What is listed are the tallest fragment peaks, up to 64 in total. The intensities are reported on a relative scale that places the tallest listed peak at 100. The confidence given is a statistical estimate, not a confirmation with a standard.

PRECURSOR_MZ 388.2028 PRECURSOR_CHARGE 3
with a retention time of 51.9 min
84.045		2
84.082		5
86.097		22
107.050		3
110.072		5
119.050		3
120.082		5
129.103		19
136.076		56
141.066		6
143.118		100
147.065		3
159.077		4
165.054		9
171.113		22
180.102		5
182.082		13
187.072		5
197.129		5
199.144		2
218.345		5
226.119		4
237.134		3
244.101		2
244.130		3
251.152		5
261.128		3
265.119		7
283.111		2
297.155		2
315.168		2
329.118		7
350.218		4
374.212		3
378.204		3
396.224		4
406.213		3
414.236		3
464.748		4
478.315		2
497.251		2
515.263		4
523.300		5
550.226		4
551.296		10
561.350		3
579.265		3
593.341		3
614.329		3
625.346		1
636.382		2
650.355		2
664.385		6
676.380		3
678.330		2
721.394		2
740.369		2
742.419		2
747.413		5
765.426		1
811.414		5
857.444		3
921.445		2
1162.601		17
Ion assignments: 182.082 y1; 329.118 y2; 579.265 y4; 678.330 y5; 921.445 y7; 171.113 b2; 721.394 b7; 265.119 y2-CH4SO; 378.204 y3-CH4SO; 515.263 y4-CH4SO; 614.329 y5-CH4SO; 143.118 a2; 1162.601 precursor; 159.077 AD-CO internal; 187.072 AD internal; 237.134 VH internal; 244.130 DK internal; 251.152 HL internal; 261.128 LM[Oxidation] internal; 315.168 ADK internal; 350.218 VHL internal; 414.236 VADK internal; 478.315 KVHL internal; 84.082 imm K-NH3; 86.097 imm L/I; 110.072 imm H; 136.076 imm Y
Putative peptide: AVADKVHLM[Oxidation]Y (almost certain, 99%)
Molecular formula: C52H83N13O15S | Explained intensity: 67% | Taxon: Homo sapiens | Observed mass: 1161.587 Da | Residues the ladder does not order: A1-V2, D4-K5

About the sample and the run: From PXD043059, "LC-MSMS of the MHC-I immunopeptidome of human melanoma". Organism of origin: Homo sapiens. Sample conditions: extract: MHC class I immunoprecipitated peptides. Prep note: protease digestion skipped. Spectra from orbitrap.